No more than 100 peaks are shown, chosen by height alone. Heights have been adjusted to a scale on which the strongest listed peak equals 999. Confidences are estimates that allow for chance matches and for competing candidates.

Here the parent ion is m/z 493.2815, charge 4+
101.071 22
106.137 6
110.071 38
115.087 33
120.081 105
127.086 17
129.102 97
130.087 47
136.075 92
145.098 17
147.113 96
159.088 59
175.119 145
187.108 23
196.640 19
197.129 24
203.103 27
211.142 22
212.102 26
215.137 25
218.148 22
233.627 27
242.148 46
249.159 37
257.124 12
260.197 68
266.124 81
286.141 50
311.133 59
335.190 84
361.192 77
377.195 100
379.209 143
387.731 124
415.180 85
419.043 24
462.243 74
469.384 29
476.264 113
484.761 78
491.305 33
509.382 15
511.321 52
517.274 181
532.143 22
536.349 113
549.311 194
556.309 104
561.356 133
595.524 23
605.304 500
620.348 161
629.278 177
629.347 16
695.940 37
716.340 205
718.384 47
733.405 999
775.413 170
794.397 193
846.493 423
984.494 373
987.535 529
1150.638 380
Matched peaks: imm. Q at 101.071 | imm. H at 110.071 | y1-18 at 129.102 | y1-17 at 130.087 | imm. Y at 136.075 | y1 at 147.113 | int(IGA) at 242.148 | y2 at 260.197 | b2 at 266.124 | b3-18 at 361.192 | b3 at 379.209 | y4 at 536.349 | b5 at 549.311 | b6 at 620.348 | y10 at 1150.638
Ranking:
- HQLIGATVGSDNKLYIIK, very likely
PTMs: none
Elemental formula: C89H148N24O26
Precursor error: -1.4 ppm
Share of listed intensity explained: 23%
Bond coverage: 8 of 17
Protein match: Oxygen-evolving enhancer protein 2, chloroplastic (PSBP, P11471)
Stretches of unproven order: H1-Q2, I4-G5, T7-V8, G9-L14, Y15-I16
Probably co-isolated: VAEDVDLQEVAMR (3+), giving y1 at 175.119 | y3 at 377.195 | b4 at 415.180 | y4 at 476.264 | y5 at 605.304 | b6 at 629.278

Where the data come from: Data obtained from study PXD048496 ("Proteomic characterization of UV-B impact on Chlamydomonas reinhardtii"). Sample origin: Chlamydomonas reinhardtii. Cells disrupted with glass beads; membrane-enriched pellet solubilized in SDS/Laemmli, stacked in NuPAGE gel, in-gel trypsin digestion; nanoLC-MS/MS on a C18 column with 120-min gradient, Q Exactive HF, label-free. Experimental condition: material: cells, membrane-enriched pellet; treatment: UV-B; time: 16 h; medium: High Salt Medium. Digestion was done with trypsin. What were the spectra measured on? Q Exactive HF.